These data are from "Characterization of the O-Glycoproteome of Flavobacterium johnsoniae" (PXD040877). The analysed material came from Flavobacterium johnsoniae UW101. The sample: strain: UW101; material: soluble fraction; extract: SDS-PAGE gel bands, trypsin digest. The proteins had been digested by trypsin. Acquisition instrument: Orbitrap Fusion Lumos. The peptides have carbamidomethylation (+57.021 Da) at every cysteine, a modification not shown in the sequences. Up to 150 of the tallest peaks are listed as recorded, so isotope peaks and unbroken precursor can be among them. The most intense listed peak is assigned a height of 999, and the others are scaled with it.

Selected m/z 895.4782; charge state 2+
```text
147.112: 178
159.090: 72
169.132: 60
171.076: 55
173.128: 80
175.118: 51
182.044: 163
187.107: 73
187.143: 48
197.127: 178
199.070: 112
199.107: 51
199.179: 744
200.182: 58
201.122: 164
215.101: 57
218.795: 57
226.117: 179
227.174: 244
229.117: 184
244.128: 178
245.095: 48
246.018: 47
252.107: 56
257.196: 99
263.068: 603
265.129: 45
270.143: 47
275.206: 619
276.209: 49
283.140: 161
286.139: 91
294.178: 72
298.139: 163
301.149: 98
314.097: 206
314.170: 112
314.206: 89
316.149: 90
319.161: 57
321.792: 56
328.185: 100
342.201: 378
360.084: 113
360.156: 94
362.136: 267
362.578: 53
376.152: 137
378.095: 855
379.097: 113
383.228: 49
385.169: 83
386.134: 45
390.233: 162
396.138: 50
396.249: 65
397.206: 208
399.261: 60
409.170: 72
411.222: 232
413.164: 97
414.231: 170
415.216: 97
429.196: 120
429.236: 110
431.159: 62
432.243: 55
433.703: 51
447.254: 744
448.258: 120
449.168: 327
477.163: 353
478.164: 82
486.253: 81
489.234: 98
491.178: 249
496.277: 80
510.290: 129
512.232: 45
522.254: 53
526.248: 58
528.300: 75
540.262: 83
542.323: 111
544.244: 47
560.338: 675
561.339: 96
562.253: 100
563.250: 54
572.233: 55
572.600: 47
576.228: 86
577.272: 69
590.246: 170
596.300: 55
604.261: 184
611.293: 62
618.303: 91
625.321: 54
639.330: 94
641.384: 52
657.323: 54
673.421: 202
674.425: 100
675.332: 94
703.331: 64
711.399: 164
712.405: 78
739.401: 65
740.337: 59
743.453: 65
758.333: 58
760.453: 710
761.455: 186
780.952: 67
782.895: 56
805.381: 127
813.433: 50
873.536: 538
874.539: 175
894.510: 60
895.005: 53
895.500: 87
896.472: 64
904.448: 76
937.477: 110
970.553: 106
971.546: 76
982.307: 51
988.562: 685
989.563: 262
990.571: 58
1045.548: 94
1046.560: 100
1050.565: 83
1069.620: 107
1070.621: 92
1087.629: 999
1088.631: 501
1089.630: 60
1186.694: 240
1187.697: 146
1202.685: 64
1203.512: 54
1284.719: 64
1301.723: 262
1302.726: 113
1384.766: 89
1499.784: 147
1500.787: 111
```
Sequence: LLDM(+15.99)DVVDISIIGDKK
Conf.: 99%
Chemical formula: C78H136N18O27S
Calculated mass: 1788.9543 Da
Share of listed intensity explained: 69%
Backbone bonds with an ion: 14 of 15
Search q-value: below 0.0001
Protein match: Phosphate acetyltransferase (Fjoh_3529, A5FE25)
Location: 405-420
Protein's organism: Flavobacterium johnsoniae
Neutral mass: 1788.942 Da
Residues the ladder does not order: none
Fragment assignments: y(1) at 147.11 | internal-IS-CO at 173.13 | internal-DV-CO at 187.11 | a(2) at 199.18 | a(2) isotope at 200.18 | internal-IS at 201.12 | internal-DV at 215.10 | b(2) at 227.17 | internal-LD at 229.12 | internal-DK at 244.13 | y(2)-H2O at 257.20 | internal-DM(+15.99) at 263.07 | y(2) at 275.21 | y(2) isotope at 276.21 | internal-IGD at 286.14 | internal-DIS-H2O at 298.14 | internal-GDK at 301.15 | internal-DVV at 314.17 | a(3) at 314.21 | internal-DIS at 316.15 | internal-VDI at 328.19 | b(3) at 342.20 | internal-M(+15.99)DV at 362.14 | internal-LDM(+15.99) at 376.15 | internal-DM(+15.99)D at 378.10 | internal-DM(+15.99)D isotope at 379.10 | y(3) at 390.23 | internal-IGDK at 414.23 | internal-VDIS at 415.22 | internal-DVVD at 429.20 | y(4) at 447.25 | y(4) isotope at 448.26 | internal-DM(+15.99)DV at 477.16 | internal-DM(+15.99)DV isotope at 478.16 | b(4) at 489.23 | internal-LDM(+15.99)D at 491.18 | b(5)-CH4SO at 540.26 | y(5)-H2O at 542.32 | y(5) at 560.34 | y(5) isotope at 561.34 | b(5) at 604.26 | b(6)-CH4SO at 639.33 | y(6) at 673.42 | y(6) isotope at 674.43 | a(6) at 675.33 | b(6) at 703.33 | y(7) at 760.45 | y(7) isotope at 761.46 | y(8) at 873.54 | y(8) isotope at 874.54 | y(9)-H2O at 970.55 | y(9) at 988.56 | y(9) isotope at 989.56 | y(9) 2nd isotope at 990.57 | y(10)-H2O at 1069.62 | y(10)-H2O isotope at 1070.62 | y(10) at 1087.63 | y(10) isotope at 1088.63 | y(10) 2nd isotope at 1089.63 | y(11) at 1186.69 | y(11) isotope at 1187.70 | y(12) at 1301.72 | y(12) isotope at 1302.73 | y(13)-CH4SO at 1384.77 | y(14)-CH4SO at 1499.78 | y(14)-CH4SO isotope at 1500.79